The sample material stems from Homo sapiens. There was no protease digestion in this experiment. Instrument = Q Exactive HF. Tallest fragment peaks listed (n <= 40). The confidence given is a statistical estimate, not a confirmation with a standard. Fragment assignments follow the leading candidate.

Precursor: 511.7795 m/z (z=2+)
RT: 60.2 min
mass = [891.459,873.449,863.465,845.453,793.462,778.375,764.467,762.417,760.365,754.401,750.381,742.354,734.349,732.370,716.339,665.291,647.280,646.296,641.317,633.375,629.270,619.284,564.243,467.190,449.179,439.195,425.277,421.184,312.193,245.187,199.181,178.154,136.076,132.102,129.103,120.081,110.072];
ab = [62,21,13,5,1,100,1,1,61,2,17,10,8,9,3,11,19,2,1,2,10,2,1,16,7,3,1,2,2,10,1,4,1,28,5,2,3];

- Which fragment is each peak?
  132.10 -> y1+; 245.19 -> y2+; 764.47 -> y7+; 467.19 -> b4+; 564.24 -> b5+; 665.29 -> b6+; 778.38 -> b7+; 891.46 -> b8+; 449.18 -> b4-H2O+; 647.28 -> b6-H2O+; 760.37 -> b7-H2O+; 873.45 -> b8-H2O+; 439.20 -> a4+; 750.38 -> a7+; 863.47 -> a8+; 312.19 -> internal PTL; 425.28 -> internal PTLI; 110.07 -> imm(H)

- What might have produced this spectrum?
  EEAHPTLII (secure, 99%)

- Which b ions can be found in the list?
  b4, b5, b6, b7 and b8.

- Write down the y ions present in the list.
  y1, y2 and y7.

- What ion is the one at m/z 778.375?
  m/z: 778.375 | Ion: b7+ | Description: the first 7 residues (EEAHPTL), charge 1+

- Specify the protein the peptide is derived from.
  Sorting nexin-7 (SNX7, Q9UNH6), residues 85 to 93.